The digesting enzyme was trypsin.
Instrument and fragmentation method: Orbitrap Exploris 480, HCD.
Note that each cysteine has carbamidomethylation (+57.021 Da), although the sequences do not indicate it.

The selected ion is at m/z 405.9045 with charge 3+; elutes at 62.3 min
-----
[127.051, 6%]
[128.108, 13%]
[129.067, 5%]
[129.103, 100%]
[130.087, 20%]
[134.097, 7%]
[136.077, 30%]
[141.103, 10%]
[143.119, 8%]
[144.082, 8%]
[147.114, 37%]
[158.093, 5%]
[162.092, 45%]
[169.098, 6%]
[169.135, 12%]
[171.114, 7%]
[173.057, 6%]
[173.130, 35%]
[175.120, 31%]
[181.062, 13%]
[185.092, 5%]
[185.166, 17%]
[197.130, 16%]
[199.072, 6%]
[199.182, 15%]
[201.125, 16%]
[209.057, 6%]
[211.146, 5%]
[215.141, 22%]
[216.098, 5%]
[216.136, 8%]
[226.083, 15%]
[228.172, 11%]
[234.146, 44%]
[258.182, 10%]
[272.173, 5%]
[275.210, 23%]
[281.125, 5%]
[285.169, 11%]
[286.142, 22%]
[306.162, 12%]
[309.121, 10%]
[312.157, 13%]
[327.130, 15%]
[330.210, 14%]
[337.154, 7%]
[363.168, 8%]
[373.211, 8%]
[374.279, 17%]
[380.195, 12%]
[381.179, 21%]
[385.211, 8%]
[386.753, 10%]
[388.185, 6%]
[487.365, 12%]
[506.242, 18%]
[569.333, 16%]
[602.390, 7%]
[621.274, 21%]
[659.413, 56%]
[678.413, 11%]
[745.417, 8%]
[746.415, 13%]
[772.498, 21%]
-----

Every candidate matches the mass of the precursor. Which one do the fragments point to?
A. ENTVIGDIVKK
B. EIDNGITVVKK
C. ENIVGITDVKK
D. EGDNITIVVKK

ENTVIGDIVKK, labeled A. Matches (b and y ions) = 9 for A, 3 for B, 3 for C and 3 for D.

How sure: 99%
Marked peaks: y1-18 at 129.103, y1-17 at 130.087, y1 at 147.114, a2 at 216.098, b2-18 at 226.083, y2-17 at 258.182, y2 at 275.210, int IGD at 286.142, b3-18 at 327.130, y6(2+) at 330.210, y3 at 374.279, int VIGD at 385.211, y7(2+) at 386.753, y4 at 487.365, y5 at 602.390, y6 at 659.413, y7 at 772.498